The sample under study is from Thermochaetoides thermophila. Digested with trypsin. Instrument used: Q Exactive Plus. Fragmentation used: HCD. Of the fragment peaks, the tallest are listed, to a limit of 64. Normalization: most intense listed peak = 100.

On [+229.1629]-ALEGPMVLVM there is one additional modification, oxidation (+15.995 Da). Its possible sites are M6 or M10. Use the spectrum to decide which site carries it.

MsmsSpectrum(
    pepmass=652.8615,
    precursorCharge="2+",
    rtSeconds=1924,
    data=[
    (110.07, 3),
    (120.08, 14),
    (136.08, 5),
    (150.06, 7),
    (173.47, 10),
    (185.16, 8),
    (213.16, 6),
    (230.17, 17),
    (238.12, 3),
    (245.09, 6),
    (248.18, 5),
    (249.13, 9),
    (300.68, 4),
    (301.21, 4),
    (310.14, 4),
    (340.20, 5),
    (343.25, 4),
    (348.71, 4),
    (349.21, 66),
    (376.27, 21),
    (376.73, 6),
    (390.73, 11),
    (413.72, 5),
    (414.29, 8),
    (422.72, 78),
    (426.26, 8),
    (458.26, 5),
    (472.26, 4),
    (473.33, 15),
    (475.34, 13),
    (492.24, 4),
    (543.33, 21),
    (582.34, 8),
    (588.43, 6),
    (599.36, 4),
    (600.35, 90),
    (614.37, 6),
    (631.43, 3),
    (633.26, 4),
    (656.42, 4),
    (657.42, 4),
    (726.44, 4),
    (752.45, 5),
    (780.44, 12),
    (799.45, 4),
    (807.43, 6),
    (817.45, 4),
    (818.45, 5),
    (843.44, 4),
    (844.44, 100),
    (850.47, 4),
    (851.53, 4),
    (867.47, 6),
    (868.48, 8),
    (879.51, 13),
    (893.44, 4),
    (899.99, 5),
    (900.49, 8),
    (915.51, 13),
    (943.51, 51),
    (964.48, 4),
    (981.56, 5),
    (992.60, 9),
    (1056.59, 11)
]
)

There is a fit between b6 at 844.44, b7 at 943.51 and b8 at 1056.59 and M6, and none between b6 at 844.44, b7 at 943.51 and b8 at 1056.59 and M10. Result: site M6, [+229.1629]-ALEGPM[+15.9949]VLVM.

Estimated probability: 99%
What each peak is: 150.06 [y1], 230.17 [cleaved tag], 249.13 [y2], 301.21 [b1], 414.29 [b2], 543.33 [b3], 582.34 [b4-H2O], 600.35 [b4], 780.44 [b6-CH4SO], 844.44 [b6], 879.51 [b7-CH4SO], 915.51 [a7], 943.51 [b7], 992.60 [b8-CH4SO], 1056.59 [b8]